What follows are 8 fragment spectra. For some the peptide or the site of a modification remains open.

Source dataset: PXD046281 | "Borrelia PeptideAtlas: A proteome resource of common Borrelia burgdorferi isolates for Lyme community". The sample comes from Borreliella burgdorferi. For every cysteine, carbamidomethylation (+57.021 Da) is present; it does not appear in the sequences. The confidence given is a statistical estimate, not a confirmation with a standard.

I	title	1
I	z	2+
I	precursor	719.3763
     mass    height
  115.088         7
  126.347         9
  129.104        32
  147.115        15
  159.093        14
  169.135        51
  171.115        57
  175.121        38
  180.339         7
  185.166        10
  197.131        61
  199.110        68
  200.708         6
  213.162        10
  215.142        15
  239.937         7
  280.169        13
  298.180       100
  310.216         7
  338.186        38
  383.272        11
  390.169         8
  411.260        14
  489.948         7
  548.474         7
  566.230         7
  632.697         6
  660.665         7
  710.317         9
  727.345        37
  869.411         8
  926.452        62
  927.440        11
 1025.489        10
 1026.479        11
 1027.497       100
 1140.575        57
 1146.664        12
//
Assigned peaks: -
Candidate: unidentified

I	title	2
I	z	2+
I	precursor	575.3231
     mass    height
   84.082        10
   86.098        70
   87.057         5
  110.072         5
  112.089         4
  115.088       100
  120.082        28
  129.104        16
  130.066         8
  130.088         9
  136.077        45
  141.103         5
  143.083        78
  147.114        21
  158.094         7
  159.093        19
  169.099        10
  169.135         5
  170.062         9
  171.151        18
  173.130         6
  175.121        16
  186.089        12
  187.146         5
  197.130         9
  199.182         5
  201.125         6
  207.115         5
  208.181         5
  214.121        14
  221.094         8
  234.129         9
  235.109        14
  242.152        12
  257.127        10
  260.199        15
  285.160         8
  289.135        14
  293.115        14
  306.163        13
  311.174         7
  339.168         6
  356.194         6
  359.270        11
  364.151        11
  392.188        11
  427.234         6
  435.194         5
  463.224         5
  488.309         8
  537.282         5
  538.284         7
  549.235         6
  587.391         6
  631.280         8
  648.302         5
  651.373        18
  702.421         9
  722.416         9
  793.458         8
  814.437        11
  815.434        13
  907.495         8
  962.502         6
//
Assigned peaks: -
Candidate: unknown

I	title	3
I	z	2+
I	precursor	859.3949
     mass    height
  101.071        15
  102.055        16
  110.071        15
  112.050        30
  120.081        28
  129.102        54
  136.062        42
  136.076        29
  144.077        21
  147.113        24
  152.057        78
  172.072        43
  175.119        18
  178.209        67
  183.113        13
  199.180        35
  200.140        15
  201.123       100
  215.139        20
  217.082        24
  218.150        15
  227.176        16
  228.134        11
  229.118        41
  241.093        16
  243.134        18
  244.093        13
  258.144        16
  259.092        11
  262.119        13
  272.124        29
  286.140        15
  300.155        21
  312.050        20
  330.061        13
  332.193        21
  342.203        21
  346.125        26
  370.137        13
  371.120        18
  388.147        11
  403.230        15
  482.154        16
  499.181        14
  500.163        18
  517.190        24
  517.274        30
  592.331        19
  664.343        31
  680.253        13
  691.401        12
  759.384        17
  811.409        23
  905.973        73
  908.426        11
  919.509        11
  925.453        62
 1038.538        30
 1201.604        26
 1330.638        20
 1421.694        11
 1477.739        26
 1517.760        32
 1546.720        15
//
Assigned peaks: 102.055 imm(E), 120.081 imm(F), 129.102 y1-H2O, 136.076 imm(Y), 147.113 y1, 200.140 y2-H2O, 201.123 y2-NH3, 218.150 y2, 259.092 b2, 332.193 y3, 346.125 int(SEE), 403.230 y4, 517.274 y5, 664.343 y6, 811.409 y7, 908.426 y8-NH3, 925.453 y8, 1038.538 y9, 1201.604 y10, 1330.638 y11, 1546.720 y13
Candidate: [Acetyl]-Q[Deamidated]SEEYLNFFNANAK
Estimated confidence: probable

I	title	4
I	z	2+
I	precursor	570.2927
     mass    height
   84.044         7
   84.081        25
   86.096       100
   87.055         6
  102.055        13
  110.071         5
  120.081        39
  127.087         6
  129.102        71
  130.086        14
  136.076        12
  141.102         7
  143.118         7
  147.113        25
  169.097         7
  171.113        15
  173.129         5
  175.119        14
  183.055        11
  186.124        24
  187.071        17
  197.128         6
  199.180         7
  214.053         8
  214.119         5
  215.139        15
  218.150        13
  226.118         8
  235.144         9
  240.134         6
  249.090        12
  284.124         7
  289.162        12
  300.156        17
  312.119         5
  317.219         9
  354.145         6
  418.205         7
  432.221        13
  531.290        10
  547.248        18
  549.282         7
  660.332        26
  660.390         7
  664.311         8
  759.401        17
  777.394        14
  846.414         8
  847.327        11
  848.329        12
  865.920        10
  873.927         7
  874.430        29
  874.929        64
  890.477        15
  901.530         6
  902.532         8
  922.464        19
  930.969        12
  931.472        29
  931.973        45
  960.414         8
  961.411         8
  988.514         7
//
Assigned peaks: -
Candidate: no reliable match

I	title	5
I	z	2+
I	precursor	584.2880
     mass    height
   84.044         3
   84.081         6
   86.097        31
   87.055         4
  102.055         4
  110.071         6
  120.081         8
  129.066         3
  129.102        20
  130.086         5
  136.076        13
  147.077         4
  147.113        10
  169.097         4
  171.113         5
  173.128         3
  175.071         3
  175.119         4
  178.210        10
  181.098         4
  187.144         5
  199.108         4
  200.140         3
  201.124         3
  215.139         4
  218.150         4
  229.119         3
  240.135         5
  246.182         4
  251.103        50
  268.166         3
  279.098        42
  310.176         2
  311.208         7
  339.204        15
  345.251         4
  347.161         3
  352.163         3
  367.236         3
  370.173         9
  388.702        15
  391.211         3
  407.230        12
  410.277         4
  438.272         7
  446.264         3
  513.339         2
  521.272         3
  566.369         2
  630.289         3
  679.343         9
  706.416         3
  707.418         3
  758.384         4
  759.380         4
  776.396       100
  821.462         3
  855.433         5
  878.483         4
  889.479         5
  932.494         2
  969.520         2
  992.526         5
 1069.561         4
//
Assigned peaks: 84.081 imm(K-NH3), 86.097 imm(L/I), 87.055 imm(N), 129.102 y1-H2O, 130.086 y1-NH3, 136.076 imm(Y), 147.113 y1, 251.103 a2, 268.166 int(IPG), 279.098 b2, 310.176 y2, 370.173 int(PGTN), 388.702 y7^2+, 407.230 y3, 521.272 y4, 630.289 int(PGTNPY), 679.343 y6, 758.384 y7-H2O, 776.396 y7, 889.479 y8
Candidate: N[Deamidated]YIPGTNPYK
Estimated confidence: confident

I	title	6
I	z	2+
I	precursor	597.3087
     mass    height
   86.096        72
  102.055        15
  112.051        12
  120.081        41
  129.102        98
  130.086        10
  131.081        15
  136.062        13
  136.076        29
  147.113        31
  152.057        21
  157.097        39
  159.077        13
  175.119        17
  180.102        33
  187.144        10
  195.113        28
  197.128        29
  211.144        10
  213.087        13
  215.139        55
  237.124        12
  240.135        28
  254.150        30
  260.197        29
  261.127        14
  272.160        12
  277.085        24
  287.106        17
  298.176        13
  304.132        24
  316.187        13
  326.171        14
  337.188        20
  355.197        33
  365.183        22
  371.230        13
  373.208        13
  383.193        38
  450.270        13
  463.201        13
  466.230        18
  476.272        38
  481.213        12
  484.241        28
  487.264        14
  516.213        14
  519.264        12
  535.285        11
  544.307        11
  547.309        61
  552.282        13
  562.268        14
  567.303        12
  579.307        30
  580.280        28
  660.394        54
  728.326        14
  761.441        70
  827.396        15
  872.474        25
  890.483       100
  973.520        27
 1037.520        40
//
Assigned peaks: 86.096 imm(L/I), 102.055 imm(E), 129.102 y1-H2O, 130.086 y1-NH3, 147.113 y1, 254.150 int(IAS-H2O), 260.197 y2, 272.160 int(IAS), 371.230 y3-H2O, 373.208 int(TIAS), 476.272 y4, 487.264 y9-CH4SO^2+, 519.264 y9^2+, 547.309 y5, 660.394 y6, 761.441 y7, 872.474 y8-H2O, 890.483 y8, 973.520 y9-CH4SO, 1037.520 y9
Candidate: [Acetyl]-IM[Oxidation]ETIASELK as its M+1 isotope
Estimated confidence: probable

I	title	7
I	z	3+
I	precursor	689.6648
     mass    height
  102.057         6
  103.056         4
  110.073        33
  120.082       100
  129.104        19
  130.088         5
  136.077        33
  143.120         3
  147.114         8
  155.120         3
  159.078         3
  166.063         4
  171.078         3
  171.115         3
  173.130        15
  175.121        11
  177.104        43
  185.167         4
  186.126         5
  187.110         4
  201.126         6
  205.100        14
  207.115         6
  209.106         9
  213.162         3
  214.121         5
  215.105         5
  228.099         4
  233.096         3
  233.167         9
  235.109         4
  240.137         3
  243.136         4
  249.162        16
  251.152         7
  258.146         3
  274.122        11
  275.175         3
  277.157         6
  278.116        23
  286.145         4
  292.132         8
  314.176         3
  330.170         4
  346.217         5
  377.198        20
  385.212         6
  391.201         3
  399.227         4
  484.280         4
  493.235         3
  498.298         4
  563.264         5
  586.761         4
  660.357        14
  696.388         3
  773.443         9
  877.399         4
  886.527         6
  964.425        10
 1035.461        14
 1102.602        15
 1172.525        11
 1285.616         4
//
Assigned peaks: 102.057 imm(E), 110.073 imm(H), 120.082 imm(F), 136.077 imm(Y), 159.078 int(AS), 173.130 int(SI-CO), 175.121 y1, 177.104 a2, 185.167 int(VI-CO), 186.126 int(NV-CO), 201.126 int(SI), 205.100 b2, 207.115 int(FS-CO), 209.106 int(HA), 213.162 int(VI), 214.121 int(NV), 235.109 int(FS), 249.162 int(IY-CO), 251.152 int(IH), 274.122 b3-H2O, 277.157 int(IY), 278.116 int(YN), 292.132 b3, 377.198 y3, 391.201 int(IYN), 563.264 y5, 586.761 y11^2+, 877.399 y8, 964.425 y9, 1035.461 y10, 1172.525 y11, 1285.616 y12
Candidate: GFSIYNVIHASANEADAMR as its M+1 isotope
Estimated confidence: likely
Close rivals: GFSIYN[Deamidated]VIHASANEADAMR (unlikely)

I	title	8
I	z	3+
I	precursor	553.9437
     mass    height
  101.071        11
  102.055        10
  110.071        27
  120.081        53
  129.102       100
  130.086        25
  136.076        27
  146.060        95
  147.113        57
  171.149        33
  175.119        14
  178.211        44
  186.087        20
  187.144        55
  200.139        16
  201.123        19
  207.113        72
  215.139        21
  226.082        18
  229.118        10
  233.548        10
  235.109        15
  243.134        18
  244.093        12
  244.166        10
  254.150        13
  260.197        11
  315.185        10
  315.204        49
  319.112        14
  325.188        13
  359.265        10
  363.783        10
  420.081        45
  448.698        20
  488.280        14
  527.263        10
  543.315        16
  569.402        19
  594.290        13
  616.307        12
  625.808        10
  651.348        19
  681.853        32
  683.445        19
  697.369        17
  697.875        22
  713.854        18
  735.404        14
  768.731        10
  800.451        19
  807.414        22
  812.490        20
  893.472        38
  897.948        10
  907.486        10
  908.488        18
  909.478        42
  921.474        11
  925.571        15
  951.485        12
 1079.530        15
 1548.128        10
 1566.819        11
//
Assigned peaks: -
Candidate: unassigned